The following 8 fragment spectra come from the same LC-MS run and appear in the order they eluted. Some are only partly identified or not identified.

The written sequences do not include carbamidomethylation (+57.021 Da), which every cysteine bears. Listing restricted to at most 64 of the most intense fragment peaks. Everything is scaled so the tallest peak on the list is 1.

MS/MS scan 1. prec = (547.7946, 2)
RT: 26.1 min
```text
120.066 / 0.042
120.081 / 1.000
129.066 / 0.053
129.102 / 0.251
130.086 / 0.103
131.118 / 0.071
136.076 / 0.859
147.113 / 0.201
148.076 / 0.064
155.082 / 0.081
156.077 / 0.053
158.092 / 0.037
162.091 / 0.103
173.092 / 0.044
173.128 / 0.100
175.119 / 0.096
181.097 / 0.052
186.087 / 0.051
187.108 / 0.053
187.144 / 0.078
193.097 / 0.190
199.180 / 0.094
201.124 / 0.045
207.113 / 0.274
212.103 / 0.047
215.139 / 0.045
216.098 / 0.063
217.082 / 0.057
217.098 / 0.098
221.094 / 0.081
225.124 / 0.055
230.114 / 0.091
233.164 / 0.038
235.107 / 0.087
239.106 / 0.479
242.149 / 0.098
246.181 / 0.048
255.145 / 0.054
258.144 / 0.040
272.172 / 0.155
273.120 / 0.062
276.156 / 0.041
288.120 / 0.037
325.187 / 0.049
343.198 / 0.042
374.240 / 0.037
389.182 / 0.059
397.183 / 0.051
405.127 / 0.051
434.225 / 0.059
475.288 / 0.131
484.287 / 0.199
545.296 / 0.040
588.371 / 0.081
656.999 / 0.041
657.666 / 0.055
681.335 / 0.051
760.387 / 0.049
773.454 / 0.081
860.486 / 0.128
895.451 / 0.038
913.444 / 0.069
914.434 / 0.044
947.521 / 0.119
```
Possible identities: {"FSSGQITQVK": 0.99}
Modified residues: none
Formula: C48H79N13O16
Precursor mass error: -1.9 ppm
Share of listed intensity explained: 39%
Protein match: Exportin-1 (XPO1, O14980)
Order not fixed by the main ion series: G4-Q5
Fragment annotation:
```text
120.066 / 0.042 ?
120.081 / 1.000 imm. F
129.066 / 0.053 ?
129.102 / 0.251 y1-H2O
130.086 / 0.103 y1-NH3
131.118 / 0.071 ?
136.076 / 0.859 ?
147.113 / 0.201 y1
148.076 / 0.064 ?
155.082 / 0.081 ?
156.077 / 0.053 ?
158.092 / 0.037 ?
162.091 / 0.103 ?
173.092 / 0.044 ?
173.128 / 0.100 ?
175.119 / 0.096 ?
181.097 / 0.052 ?
186.087 / 0.051 ?
187.108 / 0.053 ?
187.144 / 0.078 ?
193.097 / 0.190 ?
199.180 / 0.094 ?
201.124 / 0.045 ?
207.113 / 0.274 a2
212.103 / 0.047 ?
215.139 / 0.045 ?
216.098 / 0.063 ?
217.082 / 0.057 ?
217.098 / 0.098 b2-H2O
221.094 / 0.081 ?
225.124 / 0.055 ?
230.114 / 0.091 ?
233.164 / 0.038 ?
235.107 / 0.087 b2
239.106 / 0.479 ?
242.149 / 0.098 ?
246.181 / 0.048 y2
255.145 / 0.054 ?
258.144 / 0.040 ?
272.172 / 0.155 ?
273.120 / 0.062 internal SGQ
276.156 / 0.041 ?
288.120 / 0.037 ?
325.187 / 0.049 internal QIT-H2O
343.198 / 0.042 internal QIT
374.240 / 0.037 y3
389.182 / 0.059 ?
397.183 / 0.051 ?
405.127 / 0.051 ?
434.225 / 0.059 ?
475.288 / 0.131 y4
484.287 / 0.199 ?
545.296 / 0.040 ?
588.371 / 0.081 y5
656.999 / 0.041 ?
657.666 / 0.055 ?
681.335 / 0.051 ?
760.387 / 0.049 ?
773.454 / 0.081 y7
860.486 / 0.128 y8
895.451 / 0.038 ?
913.444 / 0.069 ?
914.434 / 0.044 ?
947.521 / 0.119 y9
```

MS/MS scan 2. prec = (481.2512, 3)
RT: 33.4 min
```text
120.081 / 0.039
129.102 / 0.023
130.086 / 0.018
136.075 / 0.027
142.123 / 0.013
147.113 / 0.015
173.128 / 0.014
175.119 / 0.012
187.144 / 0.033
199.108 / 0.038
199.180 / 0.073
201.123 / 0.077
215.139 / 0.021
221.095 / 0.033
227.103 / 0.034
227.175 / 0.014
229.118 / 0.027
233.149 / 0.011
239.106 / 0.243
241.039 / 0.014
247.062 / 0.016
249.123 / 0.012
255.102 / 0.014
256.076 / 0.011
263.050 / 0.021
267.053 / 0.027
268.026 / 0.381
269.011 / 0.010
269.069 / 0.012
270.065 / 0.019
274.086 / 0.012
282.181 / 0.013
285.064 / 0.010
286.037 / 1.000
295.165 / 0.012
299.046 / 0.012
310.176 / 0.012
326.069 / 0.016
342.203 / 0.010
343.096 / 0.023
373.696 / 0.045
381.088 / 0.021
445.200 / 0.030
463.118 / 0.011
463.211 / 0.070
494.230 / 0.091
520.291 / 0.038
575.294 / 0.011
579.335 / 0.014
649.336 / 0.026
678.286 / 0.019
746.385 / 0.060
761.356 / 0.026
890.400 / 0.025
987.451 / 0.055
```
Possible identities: {"ILDLPEGEHQYK": 0.90}
Modified residues: none
Formula: C65H100N16O21
Precursor mass error: +4.8 ppm
Share of listed intensity explained: 13%
Order not fixed by the main ion series: G7-E8, H9-Q10
Fragment annotation:
```text
120.081 / 0.039 ?
129.102 / 0.023 y1-H2O
130.086 / 0.018 y1-NH3
136.075 / 0.027 imm. Y
142.123 / 0.013 ?
147.113 / 0.015 y1
173.128 / 0.014 ?
175.119 / 0.012 ?
187.144 / 0.033 ?
199.108 / 0.038 ?
199.180 / 0.073 a2
201.123 / 0.077 ?
215.139 / 0.021 ?
221.095 / 0.033 ?
227.103 / 0.034 ?
227.175 / 0.014 b2
229.118 / 0.027 ?
233.149 / 0.011 ?
239.106 / 0.243 ?
241.039 / 0.014 ?
247.062 / 0.016 ?
249.123 / 0.012 ?
255.102 / 0.014 ?
256.076 / 0.011 ?
263.050 / 0.021 ?
267.053 / 0.027 ?
268.026 / 0.381 ?
269.011 / 0.010 ?
269.069 / 0.012 ?
270.065 / 0.019 ?
274.086 / 0.012 ?
282.181 / 0.013 ?
285.064 / 0.010 ?
286.037 / 1.000 ?
295.165 / 0.012 ?
299.046 / 0.012 ?
310.176 / 0.012 y2
326.069 / 0.016 ?
342.203 / 0.010 b3
343.096 / 0.023 ?
373.696 / 0.045 ?
381.088 / 0.021 ?
445.200 / 0.030 ?
463.118 / 0.011 ?
463.211 / 0.070 ?
494.230 / 0.091 y8 2+
520.291 / 0.038 ?
575.294 / 0.011 y4
579.335 / 0.014 ?
649.336 / 0.026 ?
678.286 / 0.019 ?
746.385 / 0.060 ?
761.356 / 0.026 y6
890.400 / 0.025 y7
987.451 / 0.055 y8
```

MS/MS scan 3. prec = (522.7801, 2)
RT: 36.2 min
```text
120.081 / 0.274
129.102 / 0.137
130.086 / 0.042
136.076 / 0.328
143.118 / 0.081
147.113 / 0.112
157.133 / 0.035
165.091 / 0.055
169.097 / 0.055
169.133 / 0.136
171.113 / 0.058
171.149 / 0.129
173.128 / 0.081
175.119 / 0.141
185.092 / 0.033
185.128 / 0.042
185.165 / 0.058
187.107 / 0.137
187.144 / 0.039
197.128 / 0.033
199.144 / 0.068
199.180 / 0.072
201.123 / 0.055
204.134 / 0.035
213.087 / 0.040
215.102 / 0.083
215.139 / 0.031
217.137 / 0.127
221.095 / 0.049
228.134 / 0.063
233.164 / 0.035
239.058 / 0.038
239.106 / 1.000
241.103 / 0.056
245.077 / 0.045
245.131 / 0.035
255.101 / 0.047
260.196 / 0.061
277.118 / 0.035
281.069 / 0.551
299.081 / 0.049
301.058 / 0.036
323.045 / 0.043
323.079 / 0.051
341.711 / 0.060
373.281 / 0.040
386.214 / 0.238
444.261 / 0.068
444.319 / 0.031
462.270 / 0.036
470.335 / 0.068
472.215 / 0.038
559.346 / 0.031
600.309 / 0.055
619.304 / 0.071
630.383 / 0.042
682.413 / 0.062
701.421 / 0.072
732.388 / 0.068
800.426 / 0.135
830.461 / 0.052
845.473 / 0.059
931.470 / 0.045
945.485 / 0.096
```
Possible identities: {"VDEAADALLK": 0.90}
Modified residues: none
Formula: C45H77N11O17
Precursor mass error: -4.1 ppm
Share of listed intensity explained: 15%
Protein match: MICOS complex subunit MIC60 (IMMT, Q16891)
Order not fixed by the main ion series: none
Fragment annotation:
```text
120.081 / 0.274 ?
129.102 / 0.137 y1-H2O
130.086 / 0.042 y1-NH3
136.076 / 0.328 ?
143.118 / 0.081 ?
147.113 / 0.112 y1
157.133 / 0.035 ?
165.091 / 0.055 ?
169.097 / 0.055 ?
169.133 / 0.136 ?
171.113 / 0.058 ?
171.149 / 0.129 ?
173.128 / 0.081 ?
175.119 / 0.141 ?
185.092 / 0.033 ?
185.128 / 0.042 ?
185.165 / 0.058 ?
187.107 / 0.137 a2
187.144 / 0.039 ?
197.128 / 0.033 ?
199.144 / 0.068 ?
199.180 / 0.072 ?
201.123 / 0.055 ?
204.134 / 0.035 ?
213.087 / 0.040 ?
215.102 / 0.083 b2
215.139 / 0.031 ?
217.137 / 0.127 ?
221.095 / 0.049 ?
228.134 / 0.063 ?
233.164 / 0.035 ?
239.058 / 0.038 ?
239.106 / 1.000 ?
241.103 / 0.056 ?
245.077 / 0.045 ?
245.131 / 0.035 ?
255.101 / 0.047 ?
260.196 / 0.061 y2
277.118 / 0.035 ?
281.069 / 0.551 ?
299.081 / 0.049 ?
301.058 / 0.036 ?
323.045 / 0.043 ?
323.079 / 0.051 ?
341.711 / 0.060 ?
373.281 / 0.040 y3
386.214 / 0.238 ?
444.261 / 0.068 ?
444.319 / 0.031 y4
462.270 / 0.036 ?
470.335 / 0.068 ?
472.215 / 0.038 ?
559.346 / 0.031 y5
600.309 / 0.055 ?
619.304 / 0.071 ?
630.383 / 0.042 y6
682.413 / 0.062 ?
701.421 / 0.072 y7
732.388 / 0.068 ?
800.426 / 0.135 ?
830.461 / 0.052 y8
845.473 / 0.059 ?
931.470 / 0.045 ?
945.485 / 0.096 y9
```

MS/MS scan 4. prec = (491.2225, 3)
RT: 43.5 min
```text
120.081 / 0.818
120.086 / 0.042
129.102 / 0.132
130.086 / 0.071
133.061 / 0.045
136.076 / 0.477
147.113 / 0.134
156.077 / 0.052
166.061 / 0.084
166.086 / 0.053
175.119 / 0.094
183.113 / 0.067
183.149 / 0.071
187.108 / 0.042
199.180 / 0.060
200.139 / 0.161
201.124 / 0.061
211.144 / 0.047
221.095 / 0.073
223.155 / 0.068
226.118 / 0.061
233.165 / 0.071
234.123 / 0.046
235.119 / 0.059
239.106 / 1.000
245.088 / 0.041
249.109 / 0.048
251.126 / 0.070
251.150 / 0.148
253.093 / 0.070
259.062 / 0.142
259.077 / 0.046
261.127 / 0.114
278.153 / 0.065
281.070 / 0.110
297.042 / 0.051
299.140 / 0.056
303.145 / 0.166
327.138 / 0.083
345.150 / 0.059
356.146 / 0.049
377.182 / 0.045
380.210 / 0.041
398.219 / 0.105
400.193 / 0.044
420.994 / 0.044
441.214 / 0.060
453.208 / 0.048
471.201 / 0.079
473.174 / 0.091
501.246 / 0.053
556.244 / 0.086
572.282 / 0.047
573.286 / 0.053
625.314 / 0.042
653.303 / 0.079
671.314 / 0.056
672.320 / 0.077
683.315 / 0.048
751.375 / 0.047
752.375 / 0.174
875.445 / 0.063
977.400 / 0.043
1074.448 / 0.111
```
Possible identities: {"FLHPEEYDYMK": 0.99}
Modified residues: none
Formula: C69H94N14O20S
Precursor mass error: -2.2 ppm
Share of listed intensity explained: 36%
Protein match: Calumenin (CALU, O43852)
Order not fixed by the main ion series: F1-H3
Fragment annotation:
```text
120.081 / 0.818 imm. F
120.086 / 0.042 ?
129.102 / 0.132 y1-H2O
130.086 / 0.071 y1-NH3
133.061 / 0.045 ?
136.076 / 0.477 imm. Y
147.113 / 0.134 y1
156.077 / 0.052 ?
166.061 / 0.084 ?
166.086 / 0.053 ?
175.119 / 0.094 ?
183.113 / 0.067 ?
183.149 / 0.071 ?
187.108 / 0.042 ?
199.180 / 0.060 ?
200.139 / 0.161 ?
201.124 / 0.061 ?
211.144 / 0.047 ?
221.095 / 0.073 ?
223.155 / 0.068 ?
226.118 / 0.061 ?
233.165 / 0.071 a2
234.123 / 0.046 ?
235.119 / 0.059 ?
239.106 / 1.000 ?
245.088 / 0.041 ?
249.109 / 0.048 ?
251.126 / 0.070 ?
251.150 / 0.148 ?
253.093 / 0.070 ?
259.062 / 0.142 ?
259.077 / 0.046 ?
261.127 / 0.114 y2-NH3
278.153 / 0.065 y2
281.070 / 0.110 ?
297.042 / 0.051 ?
299.140 / 0.056 ?
303.145 / 0.166 ?
327.138 / 0.083 ?
345.150 / 0.059 ?
356.146 / 0.049 internal PEE
377.182 / 0.045 b6 2+
380.210 / 0.041 b3-H2O
398.219 / 0.105 b3
400.193 / 0.044 ?
420.994 / 0.044 ?
441.214 / 0.060 y3
453.208 / 0.048 ?
471.201 / 0.079 ?
473.174 / 0.091 ?
501.246 / 0.053 ?
556.244 / 0.086 y4
572.282 / 0.047 ?
573.286 / 0.053 ?
625.314 / 0.042 ?
653.303 / 0.079 ?
671.314 / 0.056 ?
672.320 / 0.077 ?
683.315 / 0.048 ?
751.375 / 0.047 ?
752.375 / 0.174 ?
875.445 / 0.063 ?
977.400 / 0.043 y7
1074.448 / 0.111 y8
```

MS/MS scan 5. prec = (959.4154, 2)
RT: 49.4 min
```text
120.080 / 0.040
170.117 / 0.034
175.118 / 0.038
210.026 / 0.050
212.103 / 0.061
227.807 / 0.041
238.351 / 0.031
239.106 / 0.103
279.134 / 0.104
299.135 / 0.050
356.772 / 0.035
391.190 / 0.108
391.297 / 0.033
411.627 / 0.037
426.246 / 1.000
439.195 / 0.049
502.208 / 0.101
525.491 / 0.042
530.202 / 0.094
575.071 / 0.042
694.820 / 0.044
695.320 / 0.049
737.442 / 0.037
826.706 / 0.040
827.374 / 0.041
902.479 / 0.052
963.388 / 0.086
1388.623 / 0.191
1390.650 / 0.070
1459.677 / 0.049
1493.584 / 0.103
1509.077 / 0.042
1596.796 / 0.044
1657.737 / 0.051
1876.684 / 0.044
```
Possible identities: {"PGGSCAPCGGDLTFDPGPR": 0.90}
Modified residues: only the fixed ones
Formula: C79H120N24O28S2
Precursor mass error: +0.9 ppm
Share of listed intensity explained: 58%
Protein match: Ephrin type-B receptor 4 (EPHB4, P54760)
Order not fixed by the main ion series: P1-G3, P7-D11, L12-D15, P16-P18
Fragment annotation:
```text
120.080 / 0.040 imm. F
170.117 / 0.034 ?
175.118 / 0.038 y1
210.026 / 0.050 ?
212.103 / 0.061 b3
227.807 / 0.041 ?
238.351 / 0.031 ?
239.106 / 0.103 ?
279.134 / 0.104 ?
299.135 / 0.050 b4
356.772 / 0.035 ?
391.190 / 0.108 ?
391.297 / 0.033 ?
411.627 / 0.037 ?
426.246 / 1.000 y4
439.195 / 0.049 ?
502.208 / 0.101 a6
525.491 / 0.042 ?
530.202 / 0.094 b6
575.071 / 0.042 ?
694.820 / 0.044 y13 2+
695.320 / 0.049 y13 2+ M+1
737.442 / 0.037 ?
826.706 / 0.040 ?
827.374 / 0.041 ?
902.479 / 0.052 y8
963.388 / 0.086 ?
1388.623 / 0.191 y13
1390.650 / 0.070 ?
1459.677 / 0.049 y14
1493.584 / 0.103 ?
1509.077 / 0.042 ?
1596.796 / 0.044 ?
1657.737 / 0.051 ?
1876.684 / 0.044 ?
```

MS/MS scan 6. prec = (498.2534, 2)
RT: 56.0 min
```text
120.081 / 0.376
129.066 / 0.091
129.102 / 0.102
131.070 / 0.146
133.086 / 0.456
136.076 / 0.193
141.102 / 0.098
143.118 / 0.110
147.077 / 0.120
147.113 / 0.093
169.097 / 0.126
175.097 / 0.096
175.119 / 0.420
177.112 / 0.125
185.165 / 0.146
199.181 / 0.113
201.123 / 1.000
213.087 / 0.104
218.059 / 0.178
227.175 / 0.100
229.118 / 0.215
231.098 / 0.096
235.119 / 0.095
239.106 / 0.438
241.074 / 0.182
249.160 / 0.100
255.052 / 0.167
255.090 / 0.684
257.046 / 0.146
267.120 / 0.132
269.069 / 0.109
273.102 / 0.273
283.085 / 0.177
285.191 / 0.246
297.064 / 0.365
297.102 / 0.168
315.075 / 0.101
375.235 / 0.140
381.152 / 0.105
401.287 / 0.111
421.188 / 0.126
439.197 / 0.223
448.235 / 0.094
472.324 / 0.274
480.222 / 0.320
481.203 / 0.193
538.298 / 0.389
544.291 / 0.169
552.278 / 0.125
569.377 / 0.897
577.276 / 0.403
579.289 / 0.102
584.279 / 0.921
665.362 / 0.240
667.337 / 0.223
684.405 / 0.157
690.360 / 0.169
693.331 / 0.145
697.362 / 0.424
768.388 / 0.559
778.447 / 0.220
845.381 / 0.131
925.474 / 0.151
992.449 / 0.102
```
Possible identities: {"GCLLDYVR": 0.70}
Fragment annotation:
```text
120.081 / 0.376 ?
129.066 / 0.091 ?
129.102 / 0.102 ?
131.070 / 0.146 ?
133.086 / 0.456 ?
136.076 / 0.193 imm. Y
141.102 / 0.098 ?
143.118 / 0.110 ?
147.077 / 0.120 ?
147.113 / 0.093 ?
169.097 / 0.126 ?
175.097 / 0.096 ?
175.119 / 0.420 y1
177.112 / 0.125 ?
185.165 / 0.146 ?
199.181 / 0.113 ?
201.123 / 1.000 ?
213.087 / 0.104 ?
218.059 / 0.178 b2
227.175 / 0.100 ?
229.118 / 0.215 ?
231.098 / 0.096 ?
235.119 / 0.095 ?
239.106 / 0.438 ?
241.074 / 0.182 ?
249.160 / 0.100 ?
255.052 / 0.167 ?
255.090 / 0.684 ?
257.046 / 0.146 ?
267.120 / 0.132 ?
269.069 / 0.109 ?
273.102 / 0.273 ?
283.085 / 0.177 ?
285.191 / 0.246 ?
297.064 / 0.365 ?
297.102 / 0.168 ?
315.075 / 0.101 ?
375.235 / 0.140 ?
381.152 / 0.105 ?
401.287 / 0.111 ?
421.188 / 0.126 ?
439.197 / 0.223 ?
448.235 / 0.094 ?
472.324 / 0.274 ?
480.222 / 0.320 ?
481.203 / 0.193 ?
538.298 / 0.389 ?
544.291 / 0.169 ?
552.278 / 0.125 y4
569.377 / 0.897 ?
577.276 / 0.403 ?
579.289 / 0.102 ?
584.279 / 0.921 ?
665.362 / 0.240 y5
667.337 / 0.223 ?
684.405 / 0.157 ?
690.360 / 0.169 ?
693.331 / 0.145 ?
697.362 / 0.424 ?
768.388 / 0.559 ?
778.447 / 0.220 y6
845.381 / 0.131 ?
925.474 / 0.151 ?
992.449 / 0.102 ?
```

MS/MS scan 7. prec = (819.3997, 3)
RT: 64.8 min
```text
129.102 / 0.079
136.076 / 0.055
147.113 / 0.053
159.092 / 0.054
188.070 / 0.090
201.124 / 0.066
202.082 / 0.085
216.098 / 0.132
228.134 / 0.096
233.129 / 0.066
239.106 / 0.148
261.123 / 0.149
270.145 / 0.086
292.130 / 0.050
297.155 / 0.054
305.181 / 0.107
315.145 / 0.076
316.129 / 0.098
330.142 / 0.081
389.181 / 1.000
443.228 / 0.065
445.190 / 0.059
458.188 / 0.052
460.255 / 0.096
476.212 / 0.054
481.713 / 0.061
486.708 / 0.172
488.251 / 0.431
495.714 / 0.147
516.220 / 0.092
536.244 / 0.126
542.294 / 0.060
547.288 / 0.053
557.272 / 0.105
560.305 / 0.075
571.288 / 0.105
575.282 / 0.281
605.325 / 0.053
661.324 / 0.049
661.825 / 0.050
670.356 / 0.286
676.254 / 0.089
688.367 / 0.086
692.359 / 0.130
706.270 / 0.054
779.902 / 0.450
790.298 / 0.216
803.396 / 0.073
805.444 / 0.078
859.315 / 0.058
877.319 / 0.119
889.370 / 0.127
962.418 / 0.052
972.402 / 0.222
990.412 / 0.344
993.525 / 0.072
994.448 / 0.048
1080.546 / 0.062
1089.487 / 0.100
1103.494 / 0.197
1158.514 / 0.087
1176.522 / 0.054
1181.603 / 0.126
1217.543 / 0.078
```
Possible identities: {"M[+15.9949]S[-18.0106]GDLSSNVTVSVTSSTISSNVASK": 0.25, "M[+15.9949]SGDLS[-18.0106]SNVTVSVTSSTISSNVASK": 0.25, "M[+15.9949]SGDLSS[-18.0106]NVTVSVTSSTISSNVASK": 0.25, "M[+15.9949]SGD[-18.0106]LSSNVTVSVTSSTISSNVASK": 0.05}
The site of the modification is ambiguous.
Protein match: Keratin, type II cytoskeletal 2 epidermal (KRT2, P35908)
Fragment annotation under the best match:
```text
129.102 / 0.079 y1-H2O
136.076 / 0.055 ?
147.113 / 0.053 y1
159.092 / 0.054 ?
188.070 / 0.090 ?
201.124 / 0.066 ?
202.082 / 0.085 ?
216.098 / 0.132 ?
228.134 / 0.096 ?
233.129 / 0.066 ?
239.106 / 0.148 ?
261.123 / 0.149 ?
270.145 / 0.086 ?
292.130 / 0.050 ?
297.155 / 0.054 ?
305.181 / 0.107 y3
315.145 / 0.076 ?
316.129 / 0.098 ?
330.142 / 0.081 ?
389.181 / 1.000 ?
443.228 / 0.065 ?
445.190 / 0.059 ?
458.188 / 0.052 ?
460.255 / 0.096 ?
476.212 / 0.054 ?
481.713 / 0.061 ?
486.708 / 0.172 ?
488.251 / 0.431 y10-H2O 2+
495.714 / 0.147 ?
516.220 / 0.092 ?
536.244 / 0.126 ?
542.294 / 0.060 ?
547.288 / 0.053 ?
557.272 / 0.105 ?
560.305 / 0.075 ?
571.288 / 0.105 ?
575.282 / 0.281 ?
605.325 / 0.053 y6
661.324 / 0.049 ?
661.825 / 0.050 ?
670.356 / 0.286 ?
676.254 / 0.089 b7
688.367 / 0.086 ?
692.359 / 0.130 y7
706.270 / 0.054 ?
779.902 / 0.450 ?
790.298 / 0.216 b8
803.396 / 0.073 ?
805.444 / 0.078 y8
859.315 / 0.058 ?
877.319 / 0.119 ?
889.370 / 0.127 b9
962.418 / 0.052 a10
972.402 / 0.222 b10-H2O
990.412 / 0.344 b10
993.525 / 0.072 y10
994.448 / 0.048 ?
1080.546 / 0.062 y11
1089.487 / 0.100 b11
1103.494 / 0.197 ?
1158.514 / 0.087 b12-H2O
1176.522 / 0.054 b12
1181.603 / 0.126 y12
1217.543 / 0.078 ?
```

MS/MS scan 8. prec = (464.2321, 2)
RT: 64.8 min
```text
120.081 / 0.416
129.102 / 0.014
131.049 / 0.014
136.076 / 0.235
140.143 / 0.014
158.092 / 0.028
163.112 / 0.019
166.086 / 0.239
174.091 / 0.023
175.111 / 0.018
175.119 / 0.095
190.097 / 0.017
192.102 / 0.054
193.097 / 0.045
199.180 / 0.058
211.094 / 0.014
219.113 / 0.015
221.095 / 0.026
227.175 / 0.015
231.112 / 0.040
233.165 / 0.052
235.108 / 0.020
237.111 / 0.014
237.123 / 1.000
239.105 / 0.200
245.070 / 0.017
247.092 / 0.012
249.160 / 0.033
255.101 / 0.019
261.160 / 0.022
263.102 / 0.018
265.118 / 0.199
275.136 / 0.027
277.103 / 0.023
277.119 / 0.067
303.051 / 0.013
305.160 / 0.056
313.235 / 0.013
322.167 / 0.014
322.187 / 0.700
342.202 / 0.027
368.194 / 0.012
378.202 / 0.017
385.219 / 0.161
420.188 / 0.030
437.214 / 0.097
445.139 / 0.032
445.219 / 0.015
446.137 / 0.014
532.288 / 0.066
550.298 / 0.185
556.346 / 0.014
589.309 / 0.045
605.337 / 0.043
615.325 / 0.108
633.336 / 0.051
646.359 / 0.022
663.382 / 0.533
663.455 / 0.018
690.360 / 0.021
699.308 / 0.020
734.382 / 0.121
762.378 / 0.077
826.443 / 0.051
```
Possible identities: not identified

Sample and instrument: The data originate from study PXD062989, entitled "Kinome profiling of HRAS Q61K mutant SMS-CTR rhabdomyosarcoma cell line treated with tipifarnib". In terms of species, the sample is from Homo sapiens. Recorded for this sample: strain: SMS-CTR; material: rhabdomyosarcoma cell line; genotype: HRAS Q61K mutant; extract: multiplexed kinase inhibitor bead enrichment. Protein cleavage by trypsin. MS2 spectra: HCD, acquired on Q Exactive HF.